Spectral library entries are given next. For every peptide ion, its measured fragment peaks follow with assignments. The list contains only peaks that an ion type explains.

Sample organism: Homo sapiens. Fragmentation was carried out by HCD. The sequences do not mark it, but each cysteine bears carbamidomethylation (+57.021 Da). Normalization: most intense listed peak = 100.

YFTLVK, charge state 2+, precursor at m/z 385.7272
120.0814=22 imm. F / 129.1028=9 y(1)-H2O / 130.0868=8 y(1)-NH3 / 136.0762=100 imm. Y / 147.1133=15 y(1) /
185.1656=2 LV-CO internal / 187.1446=6 TL-CO internal / 213.1600=1 LV internal / 215.1398=16 TL internal / 228.1715=3 y(2)-H2O /
231.1136=3 FT-H2O internal / 246.1819=23 y(2) / 249.1243=3 FT internal / 283.1449=36 a(2) / 311.1398=5 b(2) /
314.2083=3 TLV internal / 344.1978=13 FTL-H2O internal / 359.2663=8 y(3) / 362.2084=5 FTL internal / 376.7209=1 prec-H2O++ /
394.1773=3 b(3)-H2O / 412.1877=3 b(3) / 460.3141=39 y(4) / 507.2610=1 b(4)-H2O / 589.3733=9 y(5)-H2O /
607.3834=33 y(5)
P(correct): 99%

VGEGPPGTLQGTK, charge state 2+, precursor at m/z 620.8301
127.0864=18 GP-CO internal / 129.1022=100 a(2) / 130.0860=19 y(1)-NH3 / 147.1125=27 y(1) / 155.0810=21 GP internal /
157.0970=29 b(2) / 187.0706=28 GE internal / 244.0925=33 GEG internal / 258.1438=34 a(3) / 286.1395=8 b(3) /
305.1806=17 y(3) / 343.1605=7 b(4) / 433.2414=10 y(4) / 449.7531=90 y(9)++ / 478.2632=8 y(10)++ /
611.8229=20 prec-H2O++ / 704.3885=28 y(7) / 784.4119=8 y(8)-NH3 / 801.4446=97 y(8) / 898.4982=66 y(9) /
955.5157=62 y(10) / 1141.5868=21 y(12)
P(correct): 99%

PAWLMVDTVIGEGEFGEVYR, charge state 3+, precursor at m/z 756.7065
120.0815=17 imm. F / 159.0771=7 GE-CO internal / 159.0924=9 imm. W / 169.0981=5 b(2) / 171.1136=7 IG internal /
175.1197=21 y(1) / 187.0721=37 GE internal / 199.0721=6 DT-H2O internal / 217.0833=3 DT internal / 244.0934=11 GEG internal /
298.1415=11 VDT-H2O internal / 300.1562=7 IGE internal / 316.1524=4 VDT internal / 321.1582=4 y(2)-NH3 / 334.1409=7 GEF internal /
338.1834=41 y(2) / 355.1785=18 b(3) / 373.1380=8 GEGE internal / 429.2381=4 DTVI internal / 437.2524=34 y(3) /
440.2679=6 a(4) / 468.2628=26 b(4) / 566.2958=21 y(4) / 599.3033=34 b(5) / 605.3040=3 y(5)-H2O /
623.3170=100 y(5) / 628.3040=4 y(11)++ / 698.3726=35 b(6) / 770.3862=68 y(6) / 813.3997=25 b(7) /
896.4374=36 b(8)-H2O / 899.4313=16 y(7) / 914.4464=20 b(8) / 938.4384=3 y(8)-H2O / 956.4505=56 y(8) /
995.5063=30 b(9)-H2O / 1013.5144=16 b(9) / 1085.4984=14 y(9) / 1108.5906=3 b(10)-H2O / 1124.5134=3 y(10)-H2O /
1126.6014=10 b(10) / 1142.5155=42 y(10) / 1255.5934=12 y(11)
P(correct): 99%

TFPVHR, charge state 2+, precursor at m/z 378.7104
110.0713=3 imm. H / 120.0807=8 imm. F / 169.1332=7 PV-CO internal / 175.1186=12 y(1) / 197.1281=2 PV internal /
221.1280=77 a(2) / 249.1226=7 b(2) / 254.6526=39 y(4)++ / 295.1501=3 y(2)-NH3 / 312.1770=14 y(2) /
328.1863=2 y(5)++ / 334.1864=2 PVH internal / 411.2446=12 y(3) / 490.2887=1 y(4)-H2O / 491.2727=5 y(4)-NH3 /
508.2981=100 y(4)
P(correct): 99%